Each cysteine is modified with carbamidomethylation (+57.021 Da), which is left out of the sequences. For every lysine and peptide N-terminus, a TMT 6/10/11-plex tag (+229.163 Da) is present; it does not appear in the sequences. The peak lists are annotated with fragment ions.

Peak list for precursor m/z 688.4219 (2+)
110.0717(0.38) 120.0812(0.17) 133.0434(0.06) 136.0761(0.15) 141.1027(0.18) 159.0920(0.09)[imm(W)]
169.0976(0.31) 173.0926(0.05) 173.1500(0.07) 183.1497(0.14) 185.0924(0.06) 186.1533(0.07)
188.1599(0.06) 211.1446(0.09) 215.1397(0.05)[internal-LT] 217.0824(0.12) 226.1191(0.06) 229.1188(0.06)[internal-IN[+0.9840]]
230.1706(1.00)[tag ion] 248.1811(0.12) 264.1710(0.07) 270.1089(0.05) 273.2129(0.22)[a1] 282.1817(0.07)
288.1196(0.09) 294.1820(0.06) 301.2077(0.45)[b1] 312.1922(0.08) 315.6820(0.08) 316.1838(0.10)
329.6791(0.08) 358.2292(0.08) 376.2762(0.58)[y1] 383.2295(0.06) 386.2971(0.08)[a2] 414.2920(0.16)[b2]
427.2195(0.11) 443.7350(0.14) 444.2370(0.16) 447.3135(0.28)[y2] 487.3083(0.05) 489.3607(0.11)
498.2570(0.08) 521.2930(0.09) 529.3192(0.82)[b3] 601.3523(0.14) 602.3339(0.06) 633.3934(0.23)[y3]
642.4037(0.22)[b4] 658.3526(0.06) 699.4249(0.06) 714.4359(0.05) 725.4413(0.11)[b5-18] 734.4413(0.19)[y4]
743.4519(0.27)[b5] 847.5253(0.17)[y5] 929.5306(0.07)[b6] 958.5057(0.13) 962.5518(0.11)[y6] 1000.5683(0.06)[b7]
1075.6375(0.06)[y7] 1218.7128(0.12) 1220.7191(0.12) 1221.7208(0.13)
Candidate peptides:
1) AIN[+0.9840]LTWAK | near certain
Calculated mass: 1374.8277 Da; Precursor error: +1.1 ppm; Share of listed intensity explained: 54%; Bonds covered: 7 of 7; Protein's organism: Mus musculus; Residues the ladder does not order: none

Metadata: Sample: Mus musculus. Recorded for this sample: strain: C57BL/6J; material: pancreatic islets.